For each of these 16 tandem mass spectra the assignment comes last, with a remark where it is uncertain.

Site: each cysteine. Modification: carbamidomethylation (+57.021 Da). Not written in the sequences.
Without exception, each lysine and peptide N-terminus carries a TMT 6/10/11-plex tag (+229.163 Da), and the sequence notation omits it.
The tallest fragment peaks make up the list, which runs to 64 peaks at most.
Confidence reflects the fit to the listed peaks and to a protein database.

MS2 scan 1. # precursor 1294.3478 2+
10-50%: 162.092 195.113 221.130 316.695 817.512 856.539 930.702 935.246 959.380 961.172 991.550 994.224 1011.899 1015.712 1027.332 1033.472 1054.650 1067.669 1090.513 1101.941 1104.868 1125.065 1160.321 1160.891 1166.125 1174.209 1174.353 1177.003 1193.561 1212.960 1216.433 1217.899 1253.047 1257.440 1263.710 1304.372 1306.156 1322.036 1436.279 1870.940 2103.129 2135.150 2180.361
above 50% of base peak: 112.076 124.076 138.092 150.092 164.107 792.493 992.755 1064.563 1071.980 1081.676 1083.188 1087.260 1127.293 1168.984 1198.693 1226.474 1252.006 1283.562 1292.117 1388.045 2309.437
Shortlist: not identified

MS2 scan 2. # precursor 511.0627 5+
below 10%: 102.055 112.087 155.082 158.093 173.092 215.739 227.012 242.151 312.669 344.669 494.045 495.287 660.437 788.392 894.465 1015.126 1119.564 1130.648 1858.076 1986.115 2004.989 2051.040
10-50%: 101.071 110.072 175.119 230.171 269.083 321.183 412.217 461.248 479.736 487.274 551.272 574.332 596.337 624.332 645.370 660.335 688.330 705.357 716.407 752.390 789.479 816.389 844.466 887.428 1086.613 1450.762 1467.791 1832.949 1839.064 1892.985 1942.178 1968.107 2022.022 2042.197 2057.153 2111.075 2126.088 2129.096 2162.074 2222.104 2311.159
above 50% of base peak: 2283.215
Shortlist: unknown

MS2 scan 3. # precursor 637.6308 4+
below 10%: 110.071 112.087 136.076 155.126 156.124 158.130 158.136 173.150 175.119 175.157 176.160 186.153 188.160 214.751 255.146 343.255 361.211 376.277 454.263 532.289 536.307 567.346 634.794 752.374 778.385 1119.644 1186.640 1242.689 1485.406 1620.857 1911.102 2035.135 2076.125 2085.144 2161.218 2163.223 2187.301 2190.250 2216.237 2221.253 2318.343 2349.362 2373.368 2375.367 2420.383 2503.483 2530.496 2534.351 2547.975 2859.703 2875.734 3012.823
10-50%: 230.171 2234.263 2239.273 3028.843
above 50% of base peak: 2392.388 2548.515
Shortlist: no confident match

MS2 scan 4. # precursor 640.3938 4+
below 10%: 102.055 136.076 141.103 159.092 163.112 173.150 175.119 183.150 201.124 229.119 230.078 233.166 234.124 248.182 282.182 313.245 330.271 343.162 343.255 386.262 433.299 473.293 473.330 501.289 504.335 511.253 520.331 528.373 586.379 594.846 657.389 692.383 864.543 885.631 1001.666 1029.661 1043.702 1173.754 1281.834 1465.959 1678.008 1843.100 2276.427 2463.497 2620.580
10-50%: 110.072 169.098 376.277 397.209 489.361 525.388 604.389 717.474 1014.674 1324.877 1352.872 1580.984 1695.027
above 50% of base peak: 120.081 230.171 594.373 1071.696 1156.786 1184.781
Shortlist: {"LIFLSNRNVVQSEARLLK": 0.30, "other": 0.70}
Peaks accounted for: E immonium 102.06 | F immonium 120.08 | whole tag 230.17 | b1 343.26 | y1 376.28 | y2 489.36 | y14 1843.10

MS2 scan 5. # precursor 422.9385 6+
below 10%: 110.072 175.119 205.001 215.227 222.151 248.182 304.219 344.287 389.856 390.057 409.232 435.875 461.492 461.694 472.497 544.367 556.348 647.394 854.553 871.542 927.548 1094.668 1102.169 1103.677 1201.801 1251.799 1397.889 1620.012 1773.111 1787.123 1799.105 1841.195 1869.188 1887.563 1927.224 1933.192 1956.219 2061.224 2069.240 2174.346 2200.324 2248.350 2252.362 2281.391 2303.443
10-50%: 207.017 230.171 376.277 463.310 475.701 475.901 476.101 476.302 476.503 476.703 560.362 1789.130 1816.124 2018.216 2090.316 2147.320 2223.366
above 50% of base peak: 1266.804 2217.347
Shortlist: none found

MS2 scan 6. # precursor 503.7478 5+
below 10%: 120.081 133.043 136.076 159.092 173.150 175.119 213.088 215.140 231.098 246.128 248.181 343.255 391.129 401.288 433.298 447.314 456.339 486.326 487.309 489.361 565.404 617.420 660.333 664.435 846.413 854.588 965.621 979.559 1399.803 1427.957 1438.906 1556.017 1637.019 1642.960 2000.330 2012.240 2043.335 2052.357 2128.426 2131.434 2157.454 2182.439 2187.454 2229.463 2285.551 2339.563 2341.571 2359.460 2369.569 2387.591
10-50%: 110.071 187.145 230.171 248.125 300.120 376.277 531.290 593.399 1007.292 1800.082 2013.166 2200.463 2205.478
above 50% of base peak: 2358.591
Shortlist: {"LIKVISKPSQKK": 0.35, "other": 0.65}
Peaks accounted for: whole tag 230.17 | b1 343.26 | y1 376.28 | b2 456.34

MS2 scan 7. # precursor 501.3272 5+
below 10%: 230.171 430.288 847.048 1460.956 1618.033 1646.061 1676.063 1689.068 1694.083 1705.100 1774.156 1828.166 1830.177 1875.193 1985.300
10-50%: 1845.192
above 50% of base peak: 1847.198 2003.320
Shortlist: {"LNKLEDTITLIKGK": 0.60, "other": 0.40}
Peaks accounted for: whole tag 230.17 | y11 1689.07

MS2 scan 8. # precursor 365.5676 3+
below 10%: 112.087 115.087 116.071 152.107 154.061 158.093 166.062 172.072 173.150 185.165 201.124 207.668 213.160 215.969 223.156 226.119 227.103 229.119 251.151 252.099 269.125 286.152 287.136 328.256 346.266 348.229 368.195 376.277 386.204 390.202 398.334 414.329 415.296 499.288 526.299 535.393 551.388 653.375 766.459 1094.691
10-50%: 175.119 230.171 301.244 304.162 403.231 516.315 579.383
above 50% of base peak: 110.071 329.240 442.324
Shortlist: {"VIHLVER": 0.95}
Peaks accounted for: H immonium 110.07 | R-NH3 immonium 112.09 | y1-NH3 158.09 | y1 175.12 | LV-CO internal 185.17 | VE-CO internal 201.12 | LV internal 213.16 | IH-CO internal 223.16 | VE internal 229.12 | whole tag 230.17 | IH internal 251.15 | y2-H2O 286.15 | y2-NH3 287.14 | a1 301.24 | y2 304.16 | b1 329.24 | y3-NH3 386.20 | y3 403.23 | a2 414.33 | b2 442.32 | y4-NH3 499.29 | y4 516.32 | a3 551.39 | b3 579.38 | y5 653.38 | y6 766.46 | prec 1094.69

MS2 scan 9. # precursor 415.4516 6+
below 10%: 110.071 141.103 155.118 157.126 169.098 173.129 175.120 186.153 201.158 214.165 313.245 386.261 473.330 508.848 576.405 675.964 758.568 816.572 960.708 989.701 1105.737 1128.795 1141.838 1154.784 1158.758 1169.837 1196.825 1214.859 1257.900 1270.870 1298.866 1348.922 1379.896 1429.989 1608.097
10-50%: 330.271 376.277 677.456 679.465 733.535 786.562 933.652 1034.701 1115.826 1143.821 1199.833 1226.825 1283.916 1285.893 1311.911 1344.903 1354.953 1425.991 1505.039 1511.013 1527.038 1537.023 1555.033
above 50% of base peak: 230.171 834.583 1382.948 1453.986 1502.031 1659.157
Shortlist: none found

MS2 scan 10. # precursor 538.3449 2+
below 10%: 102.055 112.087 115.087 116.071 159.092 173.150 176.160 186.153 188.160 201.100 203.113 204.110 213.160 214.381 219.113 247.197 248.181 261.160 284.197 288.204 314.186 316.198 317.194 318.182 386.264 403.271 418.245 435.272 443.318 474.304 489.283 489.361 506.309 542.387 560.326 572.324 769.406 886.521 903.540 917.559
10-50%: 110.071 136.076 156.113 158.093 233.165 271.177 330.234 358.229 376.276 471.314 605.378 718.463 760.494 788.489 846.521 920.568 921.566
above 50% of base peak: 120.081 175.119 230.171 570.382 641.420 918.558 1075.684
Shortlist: {"QLVAFIR": 0.85, "other": 0.15}
Peaks accounted for: R-NH3 immonium 112.09 | F immonium 120.08 | y1-NH3 158.09 | y1 175.12 | LV internal 213.16 | AF internal 219.11 | whole tag 230.17 | FI-CO internal 233.17 | FI internal 261.16 | y2-NH3 271.18 | LVA internal 284.20 | y2 288.20 | VAF internal 318.18 | a1 330.23 | b1 358.23 | y3-NH3 418.25 | y3 435.27 | a2 443.32 | b2 471.31 | y4-NH3 489.28 | y4 506.31 | a3 542.39 | b3 570.38 | y5 605.38 | b4 641.42 | y6 718.46 | a5 760.49 | b5 788.49 | prec 1075.68

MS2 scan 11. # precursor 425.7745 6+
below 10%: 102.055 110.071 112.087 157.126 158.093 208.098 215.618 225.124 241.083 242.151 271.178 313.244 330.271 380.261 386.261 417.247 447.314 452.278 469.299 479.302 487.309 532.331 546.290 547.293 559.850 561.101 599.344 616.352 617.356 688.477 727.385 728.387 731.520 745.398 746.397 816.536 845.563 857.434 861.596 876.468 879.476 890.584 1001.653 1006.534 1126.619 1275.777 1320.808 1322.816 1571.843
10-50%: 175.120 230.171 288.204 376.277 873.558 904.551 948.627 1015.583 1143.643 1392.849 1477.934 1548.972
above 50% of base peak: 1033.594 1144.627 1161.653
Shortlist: no confident match

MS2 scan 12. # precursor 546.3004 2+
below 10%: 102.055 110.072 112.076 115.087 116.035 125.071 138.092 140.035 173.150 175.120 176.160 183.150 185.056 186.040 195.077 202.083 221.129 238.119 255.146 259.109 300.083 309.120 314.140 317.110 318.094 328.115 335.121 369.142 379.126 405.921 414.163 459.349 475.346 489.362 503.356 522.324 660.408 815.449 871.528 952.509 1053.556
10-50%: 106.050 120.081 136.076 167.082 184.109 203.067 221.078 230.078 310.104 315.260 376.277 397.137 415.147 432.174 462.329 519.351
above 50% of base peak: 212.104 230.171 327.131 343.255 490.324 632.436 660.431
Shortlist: {"LFGLPNDS": 0.85, "other": 0.15}
Peaks accounted for: y1 106.05 | F immonium 120.08 | PN-CO internal 184.11 | ND-CO internal 202.08 | y2-H2O 203.07 | PN internal 212.10 | y2 221.08 | ND internal 230.08 | whole tag 230.17 | a1 315.26 | y3-H2O 317.11 | y3-NH3 318.09 | PND internal 327.13 | y3 335.12 | b1 343.26 | y4-H2O 414.16 | y4-NH3 415.15 | y4 432.17 | a2 462.33 | b2 490.32 | a3 519.35 | a4 632.44 | b4 660.43 | b6 871.53

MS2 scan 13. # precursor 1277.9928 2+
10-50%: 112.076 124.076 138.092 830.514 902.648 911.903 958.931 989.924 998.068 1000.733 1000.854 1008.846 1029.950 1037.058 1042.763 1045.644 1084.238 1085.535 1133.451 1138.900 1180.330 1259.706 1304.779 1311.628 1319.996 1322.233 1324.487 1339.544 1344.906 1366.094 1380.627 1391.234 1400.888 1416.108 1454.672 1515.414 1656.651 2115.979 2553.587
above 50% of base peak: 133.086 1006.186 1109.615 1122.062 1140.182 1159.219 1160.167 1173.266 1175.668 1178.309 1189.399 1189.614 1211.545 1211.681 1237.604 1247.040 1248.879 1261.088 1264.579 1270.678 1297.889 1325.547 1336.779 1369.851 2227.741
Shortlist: no reliable match

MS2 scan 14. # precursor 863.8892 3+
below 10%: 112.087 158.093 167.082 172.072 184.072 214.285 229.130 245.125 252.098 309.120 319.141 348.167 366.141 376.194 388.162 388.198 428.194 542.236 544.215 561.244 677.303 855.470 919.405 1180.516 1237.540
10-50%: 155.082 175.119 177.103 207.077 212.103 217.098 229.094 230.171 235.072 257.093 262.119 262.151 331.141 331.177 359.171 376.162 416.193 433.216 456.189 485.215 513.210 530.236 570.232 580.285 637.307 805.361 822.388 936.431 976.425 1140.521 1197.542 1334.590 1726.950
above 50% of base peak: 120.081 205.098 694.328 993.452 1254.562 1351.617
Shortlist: unknown

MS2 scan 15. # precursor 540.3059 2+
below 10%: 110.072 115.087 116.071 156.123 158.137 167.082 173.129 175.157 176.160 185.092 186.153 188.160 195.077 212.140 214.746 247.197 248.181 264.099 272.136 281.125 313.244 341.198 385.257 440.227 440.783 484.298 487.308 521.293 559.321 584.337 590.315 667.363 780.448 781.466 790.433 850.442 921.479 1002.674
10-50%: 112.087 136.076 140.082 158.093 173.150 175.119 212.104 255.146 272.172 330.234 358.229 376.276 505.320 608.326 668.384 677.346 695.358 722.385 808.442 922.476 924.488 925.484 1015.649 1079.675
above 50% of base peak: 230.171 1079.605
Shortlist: {"QYSSLPR": 0.85, "other": 0.15}
Peaks accounted for: R-NH3 immonium 112.09 | Y immonium 136.08 | y1-NH3 158.09 | y1 175.12 | whole tag 230.17 | y2-NH3 255.15 | y2 272.17 | a1 330.23 | b1 358.23 | y3 385.26 | b2 521.29 | y5 559.32 | b3-H2O 590.32 | b3 608.33 | a4 667.36 | b4-H2O 677.35 | b4 695.36 | y6 722.39 | a5 780.45 | b5-H2O 790.43 | b5 808.44 | prec 1079.61

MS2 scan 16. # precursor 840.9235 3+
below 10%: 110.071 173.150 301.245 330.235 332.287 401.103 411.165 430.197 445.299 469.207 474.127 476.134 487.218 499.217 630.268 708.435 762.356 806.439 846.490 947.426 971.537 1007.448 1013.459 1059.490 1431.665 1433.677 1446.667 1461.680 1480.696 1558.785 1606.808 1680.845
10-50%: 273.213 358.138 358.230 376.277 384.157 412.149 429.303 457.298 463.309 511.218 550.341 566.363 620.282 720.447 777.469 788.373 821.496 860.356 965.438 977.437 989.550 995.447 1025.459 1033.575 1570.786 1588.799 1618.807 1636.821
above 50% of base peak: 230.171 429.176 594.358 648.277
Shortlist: unknown

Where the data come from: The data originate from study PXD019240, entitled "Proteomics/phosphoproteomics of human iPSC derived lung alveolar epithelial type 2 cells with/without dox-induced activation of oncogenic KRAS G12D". Derived from Homo sapiens. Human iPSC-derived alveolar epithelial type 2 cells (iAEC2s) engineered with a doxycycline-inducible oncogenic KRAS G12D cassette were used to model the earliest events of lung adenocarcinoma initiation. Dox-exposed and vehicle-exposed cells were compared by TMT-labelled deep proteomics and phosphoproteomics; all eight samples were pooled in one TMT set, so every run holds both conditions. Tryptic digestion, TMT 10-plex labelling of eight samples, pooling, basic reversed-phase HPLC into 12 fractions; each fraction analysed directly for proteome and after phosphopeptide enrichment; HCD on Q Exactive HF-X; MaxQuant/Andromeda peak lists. The protease used was trypsin. Instrument of acquisition: Q Exactive HF-X. Multiply charged fragments may be listed at their singly charged m/z, since the data were charge-deconvoluted.